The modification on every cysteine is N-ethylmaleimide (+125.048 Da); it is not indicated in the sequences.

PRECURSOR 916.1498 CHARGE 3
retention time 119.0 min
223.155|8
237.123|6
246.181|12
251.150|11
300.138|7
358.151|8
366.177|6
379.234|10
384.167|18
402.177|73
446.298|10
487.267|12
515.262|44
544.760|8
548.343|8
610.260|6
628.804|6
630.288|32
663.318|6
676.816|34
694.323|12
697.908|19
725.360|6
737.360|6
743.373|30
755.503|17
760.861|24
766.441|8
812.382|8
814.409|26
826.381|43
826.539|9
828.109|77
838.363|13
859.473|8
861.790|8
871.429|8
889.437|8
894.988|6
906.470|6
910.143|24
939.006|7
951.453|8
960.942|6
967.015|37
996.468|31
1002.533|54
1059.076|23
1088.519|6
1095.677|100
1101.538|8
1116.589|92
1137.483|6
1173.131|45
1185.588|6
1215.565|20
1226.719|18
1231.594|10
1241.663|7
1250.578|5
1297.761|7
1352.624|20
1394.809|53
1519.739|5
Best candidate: YTHIDIAGSAGEHPAMPTAAPLVSLVK
Confidence in the match: 99%
Precursor error: +4.2 ppm; Explained intensity: 89%; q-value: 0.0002; Measured neutral mass: 2745.428 Da; Residues the ladder does not order: G11-E12, P17-A19, P21-L22, S24-L25, V26-K27
Fragment annotation: 1095.677 -> y11; 1116.589 -> y23^2; 828.109 -> y25^3; 402.177 -> b3; 1002.533 -> y21^2; 1394.809 -> y14; 1173.131 -> y24^2; 515.262 -> b4; 826.381 -> b16^2; 967.015 -> y20^2; 676.816 -> b13^2; 630.288 -> b5; 996.468 -> b20^2; 743.373 -> b6; 814.409 -> b7; 910.143 -> precursor-H2O^3; 760.861 -> b15^2; 1059.076 -> y22^2; 1215.565 -> b12; 1352.624 -> b13; 697.908 -> y14^2; 1226.719 -> y12; 384.167 -> b3-H2O; 755.503 -> y7; 487.267 -> a4; 246.181 -> y2; 251.150 -> int. HI; 446.298 -> y4; 826.539 -> y8; 1101.538 -> b22^2; 861.790 -> y26^3; 871.429 -> b8; 766.441 -> y15^2; 548.343 -> y11^2; 223.155 -> int. HI-CO; 859.473 -> y17^2; 1297.761 -> y13; 1241.663 -> y25^2; 300.138 -> int. PAM; 237.123 -> a2; 1185.588 -> b24-H2O^2; 894.988 -> y18^2; 366.177 -> int. HID; 725.360 -> b6-H2O; 960.942 -> b19^2

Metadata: Taxon: Drosophila melanogaster. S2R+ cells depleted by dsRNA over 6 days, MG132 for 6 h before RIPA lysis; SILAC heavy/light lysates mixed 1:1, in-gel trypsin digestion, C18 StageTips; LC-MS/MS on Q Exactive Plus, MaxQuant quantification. Protein digestion was performed with trypsin. Instrument: Q Exactive Plus, HCD.